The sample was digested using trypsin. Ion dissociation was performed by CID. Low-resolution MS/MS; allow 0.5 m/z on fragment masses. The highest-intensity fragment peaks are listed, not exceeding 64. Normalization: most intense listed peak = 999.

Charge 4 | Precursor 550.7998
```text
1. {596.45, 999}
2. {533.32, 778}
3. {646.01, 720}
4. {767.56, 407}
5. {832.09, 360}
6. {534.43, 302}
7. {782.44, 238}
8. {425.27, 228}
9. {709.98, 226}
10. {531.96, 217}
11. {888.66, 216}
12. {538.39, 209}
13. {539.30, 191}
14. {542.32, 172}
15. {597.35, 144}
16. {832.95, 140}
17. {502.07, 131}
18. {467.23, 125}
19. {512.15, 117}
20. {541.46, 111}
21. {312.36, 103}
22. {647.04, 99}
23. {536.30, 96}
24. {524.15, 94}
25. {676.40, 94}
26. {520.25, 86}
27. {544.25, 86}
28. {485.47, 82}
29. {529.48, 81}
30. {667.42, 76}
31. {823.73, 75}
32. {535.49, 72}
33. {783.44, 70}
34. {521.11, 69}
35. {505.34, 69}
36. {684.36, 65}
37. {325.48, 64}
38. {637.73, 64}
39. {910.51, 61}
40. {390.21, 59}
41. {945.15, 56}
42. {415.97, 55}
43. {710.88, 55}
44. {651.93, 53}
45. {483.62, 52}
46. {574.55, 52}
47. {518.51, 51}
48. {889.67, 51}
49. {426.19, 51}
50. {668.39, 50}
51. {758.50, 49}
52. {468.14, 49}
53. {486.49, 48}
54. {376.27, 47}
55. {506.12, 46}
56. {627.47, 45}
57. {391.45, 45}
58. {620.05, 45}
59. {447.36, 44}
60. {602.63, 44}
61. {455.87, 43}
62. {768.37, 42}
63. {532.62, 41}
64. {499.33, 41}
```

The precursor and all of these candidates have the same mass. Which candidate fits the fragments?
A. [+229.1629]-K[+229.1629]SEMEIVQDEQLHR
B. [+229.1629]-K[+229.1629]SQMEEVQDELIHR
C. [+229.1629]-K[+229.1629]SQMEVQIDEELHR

Answer: B

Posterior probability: 0.99
Fragment assignments: 596.45 -> b6 2+, 646.01 -> b7 2+, 767.56 -> b9 2+, 832.09 -> b10 2+, 782.44 -> y6, 425.27 -> y3, 709.98 -> b8 2+, 531.96 -> b5 2+, 888.66 -> b11 2+, 538.39 -> y4, 467.23 -> y11 3+ or b4 2+, 312.36 -> y2, 676.40 -> b13 3+, 667.42 -> y5, 783.44 -> y6 isotope, 505.34 -> y8 2+, 910.51 -> y7, 945.15 -> b12 2+, 426.19 -> y3 isotope, 455.87 -> y7 2+